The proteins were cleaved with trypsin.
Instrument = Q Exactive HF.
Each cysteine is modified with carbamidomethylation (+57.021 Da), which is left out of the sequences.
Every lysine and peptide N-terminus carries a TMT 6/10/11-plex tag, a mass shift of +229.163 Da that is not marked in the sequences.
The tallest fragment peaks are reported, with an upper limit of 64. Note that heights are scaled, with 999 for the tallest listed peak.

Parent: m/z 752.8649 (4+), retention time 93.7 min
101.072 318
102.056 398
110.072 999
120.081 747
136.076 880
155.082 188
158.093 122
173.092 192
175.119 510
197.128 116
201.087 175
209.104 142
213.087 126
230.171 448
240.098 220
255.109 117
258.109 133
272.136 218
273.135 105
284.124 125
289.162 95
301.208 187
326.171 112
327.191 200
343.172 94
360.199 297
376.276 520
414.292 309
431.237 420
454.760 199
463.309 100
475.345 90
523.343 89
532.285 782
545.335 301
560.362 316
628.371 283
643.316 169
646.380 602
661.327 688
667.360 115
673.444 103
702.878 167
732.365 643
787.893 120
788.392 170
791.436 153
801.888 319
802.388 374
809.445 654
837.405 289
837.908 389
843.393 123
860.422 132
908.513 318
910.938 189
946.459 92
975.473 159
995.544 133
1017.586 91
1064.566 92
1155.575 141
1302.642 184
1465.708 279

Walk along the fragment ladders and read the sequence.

Since the precursor at m/z 752.8649 has charge 4+, its neutral mass is 3007.430 Da.

y ladder from the C-terminus, baseline water + proton = 19.018:
y1 175.119: +156.101 = R
y2 289.162: +114.043 = N
y3 360.199: +71.037 = A
y4 431.237: +71.038 = A
y5 532.285: +101.048 = T
y6 661.327: +129.042 = E
y7 732.365: +71.038 = A
y8 860.422: +128.057 = Q
Mass difference, last y ion to MH+: 2148.02 = a stretch that the mass alone does not identify

The b ladder begins at 1.007 (a proton) and is read from the N-terminus:
b1 301.208: +300.201 = A with the terminal +229.16
b2 414.292: +113.084 = L/I
b3 545.335: +131.043 = M
b4 646.380: +101.045 = T
b5 809.445: +163.065 = Y
b6 908.513: +99.068 = V
b7 995.544: +87.031 = S
b8 1155.575: +160.031 = C(+57.02)
b9 1302.642: +147.067 = F
b10 1465.708: +163.066 = Y

Given the precursor mass, the b ion at 1465.708 and the y ion at 860.422 break bonds that are 683.32 apart: a stretch that the mass alone does not identify

These steps get as far as ALMTYVSCFY(683.32 Da)QAETAANR, leaving the gaps open. Mass does not tell L from I, so L stands for either.

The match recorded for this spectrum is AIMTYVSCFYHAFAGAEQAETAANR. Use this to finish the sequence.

683.32 Da is HAFAGAE, whose residues add up to 683.303.
Calculated mass 3007.416 Da; observed 3007.430 Da.

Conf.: 99%
Ion assignments: 175.119 [y1]; 289.162 [y2]; 360.199 [y3]; 431.237 [y4]; 532.285 [y5]; 661.327 [y6]; 732.365 [y7]; 860.422 [y8]; 301.208 [b1]; 414.292 [b2]; 545.335 [b3]; 646.380 [b4]; 809.445 [b5]; 908.513 [b6]; 995.544 [b7]; 1155.575 [b8]; 1302.642 [b9]; 1465.708 [b10]; 801.888 [b11^2]; 837.405 [b12^2]; 910.938 [b13^2]; 946.459 [b14^2]; 158.093 [y1-NH3]; 272.136 [y2-NH3]; 343.172 [y3-NH3]; 643.316 [y6-H2O]; 843.393 [y8-NH3]; 628.371 [b4-H2O]; 791.436 [b5-H2O]; 155.082 [TA-H2O internal]; 173.092 [TA internal]; 201.087 [AE internal]; 209.104 [HA internal]; 240.098 [EQ-H2O internal]; 258.109 [EQ internal]; 101.072 [imm. Q]; 102.056 [imm. E]; 110.072 [imm. H]; 120.081 [imm. F]; 136.076 [imm. Y]; 230.171 [intact tag]; 802.388 [b11^2+i]; 837.908 [b12^2+i]